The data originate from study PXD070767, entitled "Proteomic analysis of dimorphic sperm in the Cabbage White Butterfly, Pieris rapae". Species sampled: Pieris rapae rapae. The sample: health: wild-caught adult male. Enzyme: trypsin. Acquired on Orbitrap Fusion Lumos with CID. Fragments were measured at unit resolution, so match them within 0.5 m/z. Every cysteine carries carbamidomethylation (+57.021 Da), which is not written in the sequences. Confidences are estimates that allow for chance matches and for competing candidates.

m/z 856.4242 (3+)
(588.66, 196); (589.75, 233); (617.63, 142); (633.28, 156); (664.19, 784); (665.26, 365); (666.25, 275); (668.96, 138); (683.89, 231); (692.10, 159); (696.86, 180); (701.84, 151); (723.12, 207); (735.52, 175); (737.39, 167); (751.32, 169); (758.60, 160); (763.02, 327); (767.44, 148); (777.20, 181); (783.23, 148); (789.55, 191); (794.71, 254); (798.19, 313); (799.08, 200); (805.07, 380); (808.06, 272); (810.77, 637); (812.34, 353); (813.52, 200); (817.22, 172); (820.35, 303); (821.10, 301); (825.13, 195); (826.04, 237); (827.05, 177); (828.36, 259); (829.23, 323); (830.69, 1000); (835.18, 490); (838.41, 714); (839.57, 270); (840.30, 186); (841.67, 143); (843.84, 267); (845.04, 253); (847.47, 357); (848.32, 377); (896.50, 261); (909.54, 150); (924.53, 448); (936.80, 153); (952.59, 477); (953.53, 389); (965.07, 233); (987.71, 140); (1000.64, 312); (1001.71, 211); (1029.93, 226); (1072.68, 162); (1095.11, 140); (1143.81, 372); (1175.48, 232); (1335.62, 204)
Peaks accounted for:
664.19 y5
777.20 y6
848.32 y7
1175.48 y10
701.84 y13++
737.39 y14++
1072.68 y20++
924.53 b7
1335.62 b12
696.86 b13++
952.59 b18++
665.26 y5 iso1
Potential peptides:
1. YLFDKCPAVAAVGPTEALPDYNR, near certain
Modifications: only the fixed ones
Chemical formula: C116H175N29O35S
Calculated mass: 2566.2526 Da
Precursor error: -0.7 ppm
Bonds covered: 9 of 22
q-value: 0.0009
Precursor neutral mass: 2566.251 Da
Residues whose order the peaks leave open: Y1-F3, D4-P7, A8-V9, A11-V12, P14-E16, P19-R23